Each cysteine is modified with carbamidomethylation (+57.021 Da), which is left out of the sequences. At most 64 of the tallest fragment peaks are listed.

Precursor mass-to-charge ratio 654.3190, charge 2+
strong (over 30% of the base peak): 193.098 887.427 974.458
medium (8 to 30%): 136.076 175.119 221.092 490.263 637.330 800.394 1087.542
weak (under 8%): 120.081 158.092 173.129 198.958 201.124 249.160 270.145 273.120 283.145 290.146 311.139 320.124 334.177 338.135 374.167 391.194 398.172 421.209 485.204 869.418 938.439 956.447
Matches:
  GYISSYFVTDR (99%)
Chemical formula: C60H86N14O19; Theoretical neutral mass: 1306.6194 Da; Precursor mass error: +3.1 ppm; Backbone bonds with an ion: 9 of 10; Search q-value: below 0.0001; Precursor neutral mass: 1306.623 Da
Ion assignments:
175.119: y1
290.146: y2
391.194: y3
490.263: y4
637.330: y5
800.394: y6
887.427: y7
974.458: y8
1087.542: y9
221.092: b2
334.177: b3
421.209: b4
158.092: y1-NH3
273.120: y2-NH3
374.167: y3-NH3
869.418: y7-H2O
956.447: y8-H2O
193.098: a2
173.129: internal-IS-CO
201.124: internal-IS
283.145: internal-YF-CO
311.139: internal-YF
320.124: internal-SSY-H2O
338.135: internal-SSY
398.172: internal-SYF
485.204: internal-SSYF
120.081: imm F
136.076: imm Y

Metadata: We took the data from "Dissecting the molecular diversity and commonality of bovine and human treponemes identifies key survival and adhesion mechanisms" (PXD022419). Cleaved with trypsin. MS/MS acquired on Q Exactive.